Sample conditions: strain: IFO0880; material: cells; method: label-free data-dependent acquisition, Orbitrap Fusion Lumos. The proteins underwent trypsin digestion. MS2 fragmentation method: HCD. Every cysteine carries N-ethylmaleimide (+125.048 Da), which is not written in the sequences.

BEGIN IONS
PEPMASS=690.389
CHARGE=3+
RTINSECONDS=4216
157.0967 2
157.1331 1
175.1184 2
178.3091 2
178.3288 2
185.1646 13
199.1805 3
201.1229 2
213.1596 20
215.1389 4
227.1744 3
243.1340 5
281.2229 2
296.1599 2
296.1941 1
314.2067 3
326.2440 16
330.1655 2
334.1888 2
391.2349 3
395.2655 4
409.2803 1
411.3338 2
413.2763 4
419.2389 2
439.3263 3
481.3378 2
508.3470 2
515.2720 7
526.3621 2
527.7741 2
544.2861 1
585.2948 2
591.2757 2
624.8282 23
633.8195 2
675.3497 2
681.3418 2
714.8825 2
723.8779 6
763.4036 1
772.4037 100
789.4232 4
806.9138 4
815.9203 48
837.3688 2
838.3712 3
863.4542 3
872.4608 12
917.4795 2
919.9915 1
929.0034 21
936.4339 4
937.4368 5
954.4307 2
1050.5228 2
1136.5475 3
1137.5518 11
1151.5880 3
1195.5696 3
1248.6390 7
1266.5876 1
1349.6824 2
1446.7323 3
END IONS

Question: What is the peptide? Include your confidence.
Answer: IVLLSPPTPPHGAPSSVPFR [99%]

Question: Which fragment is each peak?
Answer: 175.1184: y1, 419.2389: y3, 789.4232: y7, 917.4795: y9, 527.7741: y10(2+), 1151.5880: y11, 1248.6390: y12, 624.8282: y12(2+), 1349.6824: y13, 675.3497: y13(2+), 1446.7323: y14, 723.8779: y14(2+), 772.4037: y15(2+), 815.9203: y16(2+), 872.4608: y17(2+), 929.0034: y18(2+), 213.1596: b2, 326.2440: b3, 439.3263: b4, 526.3621: b5, 763.4036: y15-H2O(2+), 806.9138: y16-H2O(2+), 863.4542: y17-H2O(2+), 919.9915: y18-H2O(2+), 508.3470: b5-H2O, 185.1646: a2, 411.3338: a4, 199.1805: int LL-CO, 201.1229: int LS, 227.1744: int LL, 296.1599: int PPT, 296.1941: int LLS-H2O, 314.2067: int LLS, 413.2763: int VLLS

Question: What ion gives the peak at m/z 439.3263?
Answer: m/z 439.3263, ion b4, the first 4 residues (IVLL), charge 1+.